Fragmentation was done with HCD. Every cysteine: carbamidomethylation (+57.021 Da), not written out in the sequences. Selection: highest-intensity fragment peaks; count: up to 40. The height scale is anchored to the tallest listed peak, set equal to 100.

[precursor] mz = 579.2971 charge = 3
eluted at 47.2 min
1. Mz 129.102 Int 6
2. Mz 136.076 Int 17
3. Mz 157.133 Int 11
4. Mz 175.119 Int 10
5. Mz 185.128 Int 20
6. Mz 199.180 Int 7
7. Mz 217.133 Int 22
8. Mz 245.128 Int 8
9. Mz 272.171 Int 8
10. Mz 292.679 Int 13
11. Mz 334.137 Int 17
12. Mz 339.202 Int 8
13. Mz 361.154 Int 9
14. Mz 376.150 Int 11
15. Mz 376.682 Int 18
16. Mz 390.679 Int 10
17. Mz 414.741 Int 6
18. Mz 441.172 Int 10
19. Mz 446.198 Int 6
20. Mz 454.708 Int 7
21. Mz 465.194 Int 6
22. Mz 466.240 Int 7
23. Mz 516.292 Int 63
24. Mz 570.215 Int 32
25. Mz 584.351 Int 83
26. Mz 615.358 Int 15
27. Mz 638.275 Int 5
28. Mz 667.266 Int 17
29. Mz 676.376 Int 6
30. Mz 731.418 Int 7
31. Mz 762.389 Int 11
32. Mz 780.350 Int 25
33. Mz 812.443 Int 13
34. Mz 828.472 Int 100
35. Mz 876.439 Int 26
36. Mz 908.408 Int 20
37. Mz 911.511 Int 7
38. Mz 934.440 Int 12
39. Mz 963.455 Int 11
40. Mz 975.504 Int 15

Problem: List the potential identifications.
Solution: SSHEEPLQPFPQLAR (almost certain, 99%)

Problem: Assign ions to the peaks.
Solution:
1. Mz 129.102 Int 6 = unassigned
2. Mz 136.076 Int 17 = unassigned
3. Mz 157.133 Int 11 = LA-CO internal
4. Mz 175.119 Int 10 = y1
5. Mz 185.128 Int 20 = LA internal
6. Mz 199.180 Int 7 = unassigned
7. Mz 217.133 Int 22 = PF-CO internal
8. Mz 245.128 Int 8 = PF internal
9. Mz 272.171 Int 8 = unassigned
10. Mz 292.679 Int 13 = y5++
11. Mz 334.137 Int 17 = b6++
12. Mz 339.202 Int 8 = PLQ internal
13. Mz 361.154 Int 9 = unassigned
14. Mz 376.150 Int 11 = unassigned
15. Mz 376.682 Int 18 = unassigned
16. Mz 390.679 Int 10 = b7++
17. Mz 414.741 Int 6 = y7++
18. Mz 441.172 Int 10 = b4
19. Mz 446.198 Int 6 = b8-NH3++
20. Mz 454.708 Int 7 = b8++
21. Mz 465.194 Int 6 = unassigned
22. Mz 466.240 Int 7 = unassigned
23. Mz 516.292 Int 63 = unassigned
24. Mz 570.215 Int 32 = b5
25. Mz 584.351 Int 83 = y5
26. Mz 615.358 Int 15 = unassigned
27. Mz 638.275 Int 5 = unassigned
28. Mz 667.266 Int 17 = b6
29. Mz 676.376 Int 6 = unassigned
30. Mz 731.418 Int 7 = y6
31. Mz 762.389 Int 11 = unassigned
32. Mz 780.350 Int 25 = b7
33. Mz 812.443 Int 13 = unassigned
34. Mz 828.472 Int 100 = y7
35. Mz 876.439 Int 26 = unassigned
36. Mz 908.408 Int 20 = b8
37. Mz 911.511 Int 7 = unassigned
38. Mz 934.440 Int 12 = unassigned
39. Mz 963.455 Int 11 = unassigned
40. Mz 975.504 Int 15 = unassigned

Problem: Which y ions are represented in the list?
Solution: y1, y5, y6 and y7.

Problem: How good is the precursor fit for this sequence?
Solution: The error is +0.3 ppm relative to the theoretical m/z of 579.2969.

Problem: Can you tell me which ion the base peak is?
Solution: That peak, m/z 828.472, is y7: the last 7 residues (PFPQLAR), charge 1+.

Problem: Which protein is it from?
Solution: Protein phosphatase Slingshot homolog 3 (SSH3, Q8TE77), residues 568 to 582.